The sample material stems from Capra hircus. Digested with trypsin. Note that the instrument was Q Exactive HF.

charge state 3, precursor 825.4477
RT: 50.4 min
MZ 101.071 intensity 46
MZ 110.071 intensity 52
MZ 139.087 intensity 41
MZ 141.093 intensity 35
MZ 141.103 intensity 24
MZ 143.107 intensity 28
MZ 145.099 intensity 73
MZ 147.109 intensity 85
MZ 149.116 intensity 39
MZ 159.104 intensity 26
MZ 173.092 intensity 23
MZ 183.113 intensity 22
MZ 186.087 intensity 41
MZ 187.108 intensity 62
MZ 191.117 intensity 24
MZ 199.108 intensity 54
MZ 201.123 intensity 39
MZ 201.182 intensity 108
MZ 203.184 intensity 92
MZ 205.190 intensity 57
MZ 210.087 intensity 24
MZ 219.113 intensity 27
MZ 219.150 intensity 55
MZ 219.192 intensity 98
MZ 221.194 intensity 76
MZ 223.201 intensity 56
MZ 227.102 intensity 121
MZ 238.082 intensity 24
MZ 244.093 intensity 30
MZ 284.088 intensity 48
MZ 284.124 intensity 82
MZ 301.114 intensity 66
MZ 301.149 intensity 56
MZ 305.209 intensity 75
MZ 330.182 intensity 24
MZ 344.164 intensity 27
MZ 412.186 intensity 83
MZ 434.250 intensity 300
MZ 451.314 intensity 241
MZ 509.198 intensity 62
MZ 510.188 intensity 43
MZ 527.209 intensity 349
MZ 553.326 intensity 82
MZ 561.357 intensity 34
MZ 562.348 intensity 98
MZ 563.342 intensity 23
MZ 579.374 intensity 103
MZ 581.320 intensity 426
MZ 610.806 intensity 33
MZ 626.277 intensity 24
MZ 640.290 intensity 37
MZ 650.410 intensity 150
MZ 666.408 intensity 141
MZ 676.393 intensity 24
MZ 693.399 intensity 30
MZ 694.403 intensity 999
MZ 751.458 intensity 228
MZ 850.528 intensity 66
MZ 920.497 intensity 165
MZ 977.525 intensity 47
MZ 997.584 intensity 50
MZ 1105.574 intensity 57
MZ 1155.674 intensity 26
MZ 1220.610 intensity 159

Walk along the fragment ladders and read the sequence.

The 3+ precursor at m/z 825.4477 corresponds to a neutral mass of 2473.321 Da.

y ladder, read from the C-terminal end, beginning with water plus a proton (19.018):
y1 451.314: +432.296 = K(+304.21)
y2 579.374: +128.060 = Q
y3 650.410: +71.036 = A
y4 751.458: +101.048 = T
y5 850.528: +99.070 = V
y6 997.584: +147.056 = F
The last y ion falls 1476.74 short of MH+, which corresponds to a gap (residues unknown)

Beginning at a proton (1.007), read the b ions from the N-terminus:
b1 434.250: +433.243 = E with the terminal +304.21
b2 581.320: +147.070 = F
b3 694.403: +113.083 = L/I
b5 920.497: +226.094 = a mass that would fit E + P
b6 977.525: +57.028 = G
b7 1105.574: +128.049 = Q
b8 1220.610: +115.036 = D

Given the precursor mass, the b ion at 1220.610 and the y ion at 997.584 break bonds that are 257.14 apart: a mass that would fit R + T

From these steps alone: (itraq8)-EFL<gap 226.094>GQD<gap 257.14>FVTAQK(itraq8). L = Leu or Ile.

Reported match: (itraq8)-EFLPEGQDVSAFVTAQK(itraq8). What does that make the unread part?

PE accounts for the 226.094 gap (calc. 226.095).
VSA accounts for the 257.14 gap (calc. 257.138).
Whole peptide: calculated 2473.331 Da, measured 2473.321.

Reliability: 0.99
Ion assignments:
451.314: y1
579.374: y2
650.410: y3
751.458: y4
850.528: y5
997.584: y6
1155.674: y8
434.250: b1
581.320: b2
694.403: b3
920.497: b5
977.525: b6
1105.574: b7
1220.610: b8
562.348: y2-17
676.393: b3-18
553.326: a2
666.408: a3
173.092: internal-TA
183.113: internal-VT-18
186.087: internal-GQ
187.108: internal-VS
191.117: internal-AF-28
199.108: internal-PE-28
201.123: internal-VT
219.113: internal-AF
227.102: internal-PE
244.093: internal-QD
284.124: internal-PEG
301.114: internal-GQD
301.149: internal-TAQ
527.209: internal-PEGQD
626.277: internal-PEGQDV
101.071: Imm-Q
305.209: whole tag